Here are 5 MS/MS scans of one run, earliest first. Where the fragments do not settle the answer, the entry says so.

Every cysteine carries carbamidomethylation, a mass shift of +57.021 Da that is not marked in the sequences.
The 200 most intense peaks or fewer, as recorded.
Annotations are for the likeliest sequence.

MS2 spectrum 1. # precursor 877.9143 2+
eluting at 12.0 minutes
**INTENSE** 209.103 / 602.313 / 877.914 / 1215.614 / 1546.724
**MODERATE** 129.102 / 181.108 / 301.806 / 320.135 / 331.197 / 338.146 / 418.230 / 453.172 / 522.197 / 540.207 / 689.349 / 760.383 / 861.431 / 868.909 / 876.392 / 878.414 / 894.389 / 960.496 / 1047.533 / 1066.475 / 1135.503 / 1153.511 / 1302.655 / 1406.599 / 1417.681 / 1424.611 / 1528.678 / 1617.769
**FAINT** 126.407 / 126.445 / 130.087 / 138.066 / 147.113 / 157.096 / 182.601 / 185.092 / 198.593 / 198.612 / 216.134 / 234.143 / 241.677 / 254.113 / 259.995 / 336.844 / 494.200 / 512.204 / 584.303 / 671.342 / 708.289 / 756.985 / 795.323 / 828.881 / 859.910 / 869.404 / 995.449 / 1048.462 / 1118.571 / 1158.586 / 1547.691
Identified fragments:
129.102 y1-H2O
130.087 y1-NH3
147.113 y1
157.096 internal SP-CO
181.108 a2
185.092 internal SP
209.103 b2
216.134 y2-H2O
234.143 y2
320.135 b3-H2O
331.197 y3
338.146 b3
418.230 y4
453.172 b4
522.197 b5-H2O
540.207 b5
584.303 y6-H2O
602.313 y6
671.342 y7-H2O
689.349 y7
708.289 b7
760.383 y8
795.323 b8
861.431 y9
868.909 parent-H2O^2
869.404 parent-H2O^2+i
877.914 parent^2
878.414 parent^2+i
894.389 b9
960.496 y10
995.449 b10
1047.533 y11
1048.462 b11-H2O
1066.475 b11
1118.571 y12
1135.503 b12-H2O
1153.511 b12
1215.614 y13
1302.655 y14
1406.599 b15-H2O
1417.681 y15
1424.611 b15
1546.724 y16
1617.769 y17
Best candidate: HAEDSPASVTASPSSPSK (0.99)
Mods: none | Chemical formula: C72H115N21O30 | Intensity explained: 93% | Bond coverage: 16 of 17

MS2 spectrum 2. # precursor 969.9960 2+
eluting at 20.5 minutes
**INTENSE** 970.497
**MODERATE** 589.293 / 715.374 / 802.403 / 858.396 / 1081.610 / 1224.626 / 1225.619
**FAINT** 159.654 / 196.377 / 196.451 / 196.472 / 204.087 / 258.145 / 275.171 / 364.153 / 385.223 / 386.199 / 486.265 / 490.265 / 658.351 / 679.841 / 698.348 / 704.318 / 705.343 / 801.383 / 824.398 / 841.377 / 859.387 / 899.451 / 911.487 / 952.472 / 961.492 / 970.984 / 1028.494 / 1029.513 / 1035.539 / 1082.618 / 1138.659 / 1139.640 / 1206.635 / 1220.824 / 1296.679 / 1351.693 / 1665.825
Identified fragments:
258.145 y2-NH3
275.171 y2
386.199 y3-H2O
486.265 b6
589.293 y5
698.348 b9-NH3
704.318 y6
715.374 b9
801.383 y7
824.398 b19-NH3^2
841.377 y8-NH3
858.396 y8
911.487 b11
961.492 parent-NH3^2
1028.494 y10
1081.610 b13
1082.618 b13+i
1206.635 y12-H2O
1224.626 y12
1665.825 y18-NH3
Best candidate: KAGTGAGTAPVGIGPN[Deamidated]GQEQK (0.90)
Mods: deamidation on N16 | Chemical formula: C81H135N25O30 | Intensity explained: 30% | Bond coverage: 8 of 20

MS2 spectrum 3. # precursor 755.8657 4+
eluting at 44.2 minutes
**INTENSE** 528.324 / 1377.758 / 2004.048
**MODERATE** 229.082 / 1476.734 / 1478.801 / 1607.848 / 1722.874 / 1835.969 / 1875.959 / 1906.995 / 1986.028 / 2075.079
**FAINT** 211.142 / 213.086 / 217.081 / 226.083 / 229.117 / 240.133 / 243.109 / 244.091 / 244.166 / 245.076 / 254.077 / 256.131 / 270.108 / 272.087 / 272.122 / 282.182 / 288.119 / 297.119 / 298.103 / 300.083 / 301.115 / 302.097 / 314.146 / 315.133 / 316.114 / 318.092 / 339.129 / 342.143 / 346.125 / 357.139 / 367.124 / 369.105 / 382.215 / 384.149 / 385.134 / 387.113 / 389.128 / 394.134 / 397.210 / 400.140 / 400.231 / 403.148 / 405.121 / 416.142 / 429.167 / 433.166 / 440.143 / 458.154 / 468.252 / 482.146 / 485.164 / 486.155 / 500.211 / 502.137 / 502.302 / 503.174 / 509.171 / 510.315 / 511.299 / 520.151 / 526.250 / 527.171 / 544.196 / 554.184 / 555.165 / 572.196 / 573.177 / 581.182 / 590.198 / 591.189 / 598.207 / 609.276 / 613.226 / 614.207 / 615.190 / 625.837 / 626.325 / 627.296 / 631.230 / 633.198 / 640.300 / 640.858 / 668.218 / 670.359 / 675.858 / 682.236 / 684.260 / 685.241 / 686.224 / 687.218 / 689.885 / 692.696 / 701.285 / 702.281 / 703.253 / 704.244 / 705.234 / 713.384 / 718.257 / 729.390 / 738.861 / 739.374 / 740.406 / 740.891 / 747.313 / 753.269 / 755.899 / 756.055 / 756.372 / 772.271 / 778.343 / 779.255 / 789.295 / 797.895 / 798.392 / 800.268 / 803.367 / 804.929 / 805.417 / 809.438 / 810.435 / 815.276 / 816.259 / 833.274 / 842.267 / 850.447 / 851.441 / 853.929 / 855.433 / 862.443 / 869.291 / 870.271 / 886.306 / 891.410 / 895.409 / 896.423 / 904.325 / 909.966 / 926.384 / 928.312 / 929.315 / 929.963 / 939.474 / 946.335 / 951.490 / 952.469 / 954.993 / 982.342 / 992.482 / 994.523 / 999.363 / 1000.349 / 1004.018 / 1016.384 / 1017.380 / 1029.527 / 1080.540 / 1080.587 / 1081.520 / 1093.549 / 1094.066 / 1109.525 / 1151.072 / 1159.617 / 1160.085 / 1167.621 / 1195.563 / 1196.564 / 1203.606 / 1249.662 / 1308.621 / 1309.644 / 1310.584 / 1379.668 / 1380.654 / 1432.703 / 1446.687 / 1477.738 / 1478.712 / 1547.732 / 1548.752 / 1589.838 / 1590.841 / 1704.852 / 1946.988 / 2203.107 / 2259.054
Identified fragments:
211.142 internal PI
213.086 internal PD
217.081 internal DE-CO
229.117 internal ID
240.133 internal APA
243.109 internal NQ
245.076 internal DE
272.122 internal SPS
282.182 internal PAI
301.115 internal DNA
314.146 internal ANQ
346.125 internal DET
397.210 internal PAID
510.315 y4-H2O
511.299 y4-NH3
526.250 internal PAIDE
528.324 y4
615.190 b6-H2O
626.325 y5-NH3
627.296 internal PAIDET
640.858 y11^2
687.218 b7-NH3
704.244 b7
740.406 y6
800.268 b8-H2O
909.966 y16-NH3^2
946.335 b9
999.363 b10-H2O
1000.349 b10-NH3
1017.380 b10
1029.527 y19-NH3^2
1080.587 y9
1093.549 y20-NH3^2
1167.621 y10
1377.758 y12
1478.801 y13
1589.838 y14-H2O
1590.841 y14-H2O+i
1607.848 y14
1704.852 y15-H2O
1722.874 y15
1835.969 y16
1906.995 y17
1986.028 y18-H2O
2004.048 y18
2075.079 y19
Best candidate: [Carbamyl]-ADSSDNANQAPAIDETPISPSRPDPQRK (0.30)

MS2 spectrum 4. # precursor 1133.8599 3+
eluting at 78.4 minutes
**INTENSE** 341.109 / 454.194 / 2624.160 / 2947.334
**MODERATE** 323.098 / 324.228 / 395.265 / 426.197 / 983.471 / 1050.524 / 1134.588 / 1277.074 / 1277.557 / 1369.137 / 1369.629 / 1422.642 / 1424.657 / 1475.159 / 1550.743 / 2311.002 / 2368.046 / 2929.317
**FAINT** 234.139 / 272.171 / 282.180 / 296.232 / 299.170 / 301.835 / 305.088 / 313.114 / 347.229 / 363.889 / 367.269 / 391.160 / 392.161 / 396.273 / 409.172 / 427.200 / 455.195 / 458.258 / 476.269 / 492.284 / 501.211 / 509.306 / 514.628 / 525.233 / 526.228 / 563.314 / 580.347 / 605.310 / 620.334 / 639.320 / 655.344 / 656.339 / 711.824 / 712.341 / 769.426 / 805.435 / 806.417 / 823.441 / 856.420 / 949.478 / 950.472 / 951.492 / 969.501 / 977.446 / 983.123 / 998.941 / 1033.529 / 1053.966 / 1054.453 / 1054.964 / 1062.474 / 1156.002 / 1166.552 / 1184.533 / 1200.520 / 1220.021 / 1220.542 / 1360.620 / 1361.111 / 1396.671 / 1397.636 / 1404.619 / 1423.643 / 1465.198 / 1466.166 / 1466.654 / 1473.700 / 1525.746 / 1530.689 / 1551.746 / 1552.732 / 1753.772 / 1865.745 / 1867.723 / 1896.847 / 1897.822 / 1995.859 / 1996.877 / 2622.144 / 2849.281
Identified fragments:
299.170 internal IAN
313.114 a3
323.098 b3-H2O
324.228 internal IPI
341.109 b3
347.229 y3
395.265 internal PIIA
426.197 a4
427.200 a4+i
454.194 b4
455.195 b4+i
458.258 y4-H2O
476.269 y4
501.211 internal GWQE
509.306 internal PIIAN
580.347 internal PIIANA
605.310 y5
711.824 y13^2
805.435 y7
949.478 y9
1033.529 b10
1050.524 y10
1053.966 y19-NH3^2
1062.474 y19^2
1404.619 y13-H2O
1422.642 y13
1423.643 y13+i
1465.198 y27-NH3^2
1473.700 y27^2
1550.743 y14
1551.746 y14+i
1995.859 y18
1996.877 y18+i
2849.281 y26
2929.317 y27-NH3
Best candidate: EN[Ammonia-loss]NIPIIANAGWQENSDKPCDTGSSIEELSK (0.20); else ENN[Ammonia-loss]IPIIANAGWQENSDKPCDTGSSIEELSK (0.20)
Localization is not certain.

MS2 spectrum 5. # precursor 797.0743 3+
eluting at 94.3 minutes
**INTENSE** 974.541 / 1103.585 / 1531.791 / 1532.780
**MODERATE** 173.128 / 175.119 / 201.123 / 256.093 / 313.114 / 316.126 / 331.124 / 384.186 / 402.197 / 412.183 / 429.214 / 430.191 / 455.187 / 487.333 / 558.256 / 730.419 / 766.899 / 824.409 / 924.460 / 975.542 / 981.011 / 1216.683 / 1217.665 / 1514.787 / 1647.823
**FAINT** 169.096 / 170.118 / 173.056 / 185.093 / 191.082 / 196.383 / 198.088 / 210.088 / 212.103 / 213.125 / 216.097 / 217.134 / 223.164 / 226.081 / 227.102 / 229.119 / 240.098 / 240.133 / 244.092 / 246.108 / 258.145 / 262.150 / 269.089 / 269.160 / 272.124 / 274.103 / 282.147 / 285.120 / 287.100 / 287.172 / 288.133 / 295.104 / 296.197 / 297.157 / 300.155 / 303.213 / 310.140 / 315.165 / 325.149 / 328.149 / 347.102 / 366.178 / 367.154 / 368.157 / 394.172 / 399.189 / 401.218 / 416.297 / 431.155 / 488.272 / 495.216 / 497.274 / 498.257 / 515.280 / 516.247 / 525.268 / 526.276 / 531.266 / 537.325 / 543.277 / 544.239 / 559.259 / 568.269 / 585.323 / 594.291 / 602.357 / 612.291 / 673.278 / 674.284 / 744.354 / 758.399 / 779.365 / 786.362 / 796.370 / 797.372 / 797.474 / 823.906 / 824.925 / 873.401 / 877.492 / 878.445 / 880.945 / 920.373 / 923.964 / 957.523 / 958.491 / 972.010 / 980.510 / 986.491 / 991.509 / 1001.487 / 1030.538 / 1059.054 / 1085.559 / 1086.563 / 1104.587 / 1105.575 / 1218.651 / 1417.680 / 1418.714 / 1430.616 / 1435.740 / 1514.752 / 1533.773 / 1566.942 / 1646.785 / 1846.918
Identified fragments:
173.056 b2
173.128 internal LS-CO
175.119 y1
198.088 internal GTG-H2O
201.123 internal LS
216.097 internal GTG
227.102 internal EP
229.119 internal ID
240.133 internal TGV-H2O
244.092 internal QD
246.108 a3
256.093 b3-H2O
258.145 internal TGV
274.103 b3
288.133 internal PW[Dioxidation]-CO
300.155 internal DAL
303.213 y2
313.114 b4-H2O
315.165 internal GTGV
316.126 internal PW[Dioxidation]
331.124 b4
402.197 a5
412.183 b5-H2O
416.297 y3
429.214 internal PW[Dioxidation]L
430.191 b5
431.155 internal DPW[Dioxidation]
487.333 y4
515.280 a6
525.268 b6-H2O
526.276 b6-H2O+i
543.277 b6
544.239 internal IDPW[Dioxidation]
558.256 internal PW[Dioxidation]LE
559.259 internal PW[Dioxidation]LE+i
602.357 y5
612.291 b7-H2O
730.419 y6
823.906 y13^2
877.492 y7
923.964 y15^2
957.523 y8-NH3
972.010 y16-NH3^2
974.541 y8
975.542 y8+i
980.510 y16^2
1085.559 y9-H2O
1086.563 y9-NH3
1103.585 y9
1104.587 y9+i
1216.683 y10
1514.752 y12-NH3
1531.791 y12
1846.918 y15
Best candidate: DGTGVLSIDPW[Dioxidation]LEPFQDALKR (0.85)
Mods: dioxidation on W11 | Chemical formula: C107H165N27O35 | Intensity explained: 66% | Bond coverage: 17 of 20

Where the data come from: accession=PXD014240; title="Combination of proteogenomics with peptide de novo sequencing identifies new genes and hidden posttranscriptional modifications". Sample: Sordaria macrospora. Recorded for this sample: strain: R19027 (wild type); genotype: wild type; genome: PRJNA391581; material: mycelium; time: 7 days; medium: BMM liquid medium; method: trypsin digestion, pH 8. The digesting enzyme was trypsin.